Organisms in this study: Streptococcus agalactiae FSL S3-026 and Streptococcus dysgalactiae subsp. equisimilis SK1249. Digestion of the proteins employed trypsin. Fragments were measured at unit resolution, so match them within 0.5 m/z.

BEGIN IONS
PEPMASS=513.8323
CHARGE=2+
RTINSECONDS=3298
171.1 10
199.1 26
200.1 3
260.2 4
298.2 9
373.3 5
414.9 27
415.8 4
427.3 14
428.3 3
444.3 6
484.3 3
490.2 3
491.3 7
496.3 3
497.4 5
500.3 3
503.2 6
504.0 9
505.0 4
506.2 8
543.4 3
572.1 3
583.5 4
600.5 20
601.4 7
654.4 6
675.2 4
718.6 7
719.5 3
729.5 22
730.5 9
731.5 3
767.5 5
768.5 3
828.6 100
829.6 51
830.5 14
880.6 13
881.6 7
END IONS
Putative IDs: {"VVVEGVALIK": "confident"}
Elemental formula: C48H87N11O13
Calculated mass: 1025.6485 Da
Error: +1.5 ppm
Share of listed intensity explained: 79%
Backbone bonds with an ion: 8 of 9
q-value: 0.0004
Organism: Streptococcus agalactiae
Precursor neutral mass: 1025.650 Da
Ion assignments:
260.2  y2+ +IK
373.3  y3+ +L
444.3  y4+ +A
543.4  y5+ +V
600.5  y6+ +G
729.5  y7+ +E
828.6  y8+ +V
414.9  y8++
199.1  b2+ +VV
298.2  b3+ +V
427.3  b4+ +E
484.3  b5+ +G
654.4  b7+ +VA
767.5  b8+ +L
880.6  b9+ +I
171.1  a2+
428.3  b4+ isotope
601.4  y6+ isotope
730.5  y7+ isotope
768.5  b8+ isotope
829.6  y8+ isotope
881.6  b9+ isotope